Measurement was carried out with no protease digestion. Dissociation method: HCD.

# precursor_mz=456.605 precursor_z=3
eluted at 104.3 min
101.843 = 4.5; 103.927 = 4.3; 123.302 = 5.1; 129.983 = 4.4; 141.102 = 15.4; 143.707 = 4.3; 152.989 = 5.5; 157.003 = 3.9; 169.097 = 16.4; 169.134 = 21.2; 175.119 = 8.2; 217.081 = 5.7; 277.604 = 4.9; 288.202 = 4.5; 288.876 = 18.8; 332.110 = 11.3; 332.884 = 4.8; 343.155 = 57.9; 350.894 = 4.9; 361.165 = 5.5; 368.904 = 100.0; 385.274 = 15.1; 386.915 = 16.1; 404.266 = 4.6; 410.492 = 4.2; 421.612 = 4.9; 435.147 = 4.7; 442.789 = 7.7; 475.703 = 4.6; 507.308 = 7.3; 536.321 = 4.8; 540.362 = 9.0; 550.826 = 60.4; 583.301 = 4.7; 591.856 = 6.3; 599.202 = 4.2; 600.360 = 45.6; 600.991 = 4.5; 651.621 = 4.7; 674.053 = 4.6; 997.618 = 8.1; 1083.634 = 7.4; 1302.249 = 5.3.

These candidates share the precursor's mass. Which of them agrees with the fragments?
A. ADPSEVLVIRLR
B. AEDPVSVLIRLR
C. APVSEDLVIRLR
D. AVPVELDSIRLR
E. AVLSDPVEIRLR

(C)
In terms of matched b and y ions, the counts are 3 for A, 3 for B, 8 for C, 3 for D and 3 for E.

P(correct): 99%
Peaks accounted for: 141.102 -> a2; 169.097 -> b2; 175.119 -> y1; 288.202 -> y2; 332.110 -> int. SED; 385.274 -> y6^2+; 442.789 -> y7^2+; 507.308 -> y8^2+; 540.362 -> y4-17; 550.826 -> y9^2+; 600.360 -> y10^2+